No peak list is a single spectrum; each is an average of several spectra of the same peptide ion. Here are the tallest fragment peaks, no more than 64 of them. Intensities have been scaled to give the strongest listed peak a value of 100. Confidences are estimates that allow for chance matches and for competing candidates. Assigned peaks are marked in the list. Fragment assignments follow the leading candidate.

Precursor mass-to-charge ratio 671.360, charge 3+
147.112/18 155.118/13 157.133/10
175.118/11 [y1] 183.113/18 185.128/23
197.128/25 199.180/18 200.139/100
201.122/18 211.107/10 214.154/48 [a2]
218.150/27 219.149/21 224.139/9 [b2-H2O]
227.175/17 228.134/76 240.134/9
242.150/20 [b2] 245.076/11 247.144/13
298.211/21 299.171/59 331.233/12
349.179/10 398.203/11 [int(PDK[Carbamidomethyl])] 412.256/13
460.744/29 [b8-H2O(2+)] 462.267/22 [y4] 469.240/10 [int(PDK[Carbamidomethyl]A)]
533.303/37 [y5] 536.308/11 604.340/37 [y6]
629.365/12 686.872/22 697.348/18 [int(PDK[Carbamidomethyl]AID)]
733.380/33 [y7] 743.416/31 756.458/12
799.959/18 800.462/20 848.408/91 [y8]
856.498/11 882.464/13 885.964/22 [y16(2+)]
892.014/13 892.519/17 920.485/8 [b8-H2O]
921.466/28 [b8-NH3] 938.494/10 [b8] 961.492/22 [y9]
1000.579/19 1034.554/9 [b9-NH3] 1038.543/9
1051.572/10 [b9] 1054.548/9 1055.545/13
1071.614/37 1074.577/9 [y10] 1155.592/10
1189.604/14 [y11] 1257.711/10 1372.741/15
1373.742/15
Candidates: {"QLPDK[Carbamidomethyl]AIDLIDEAASSIR": "toss-up", "QLPD[Carbamidomethyl]KAIDLIDEAASSIR": "long shot"}
Organism: Escherichia coli

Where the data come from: Source organism: Escherichia coli. Precursor fragmentation: HCD.